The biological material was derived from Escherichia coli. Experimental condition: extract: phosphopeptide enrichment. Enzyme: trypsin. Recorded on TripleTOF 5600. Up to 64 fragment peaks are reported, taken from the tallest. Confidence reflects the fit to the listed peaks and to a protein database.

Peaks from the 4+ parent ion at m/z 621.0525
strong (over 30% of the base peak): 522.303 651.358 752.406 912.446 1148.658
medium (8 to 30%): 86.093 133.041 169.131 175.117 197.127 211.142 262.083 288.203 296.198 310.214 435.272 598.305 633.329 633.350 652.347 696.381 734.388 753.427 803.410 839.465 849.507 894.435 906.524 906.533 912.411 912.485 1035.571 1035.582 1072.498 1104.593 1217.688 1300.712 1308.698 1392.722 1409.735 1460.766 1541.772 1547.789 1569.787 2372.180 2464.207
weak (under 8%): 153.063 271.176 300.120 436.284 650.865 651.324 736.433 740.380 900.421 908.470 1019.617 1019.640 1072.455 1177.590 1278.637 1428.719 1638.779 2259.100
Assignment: IPVVW(kyn)IHGLEC(cam)TC(cam)C(cam)TESFIR, probable
Elemental formula: C108H169N29O32S3
Precursor error: +6.4 ppm
Residues the ladder does not order: I1-P2, V4-H7
Ions assigned:
175.12,y(1)
211.14,b(2)
271.18,y(2)-NH3
288.20,y(2)
296.20,internal PVV
310.21,b(3)
435.27,y(3)
522.30,y(4)
633.33,y(5)-H2O
651.36,y(5)
734.39,y(6)-H2O
752.41,y(6)
849.51,b(7)
906.52,b(8)
912.41,y(7)
1019.62,b(9)
1072.46,y(8)
1148.66,b(10)
1308.70,b(11)
1409.74,b(12)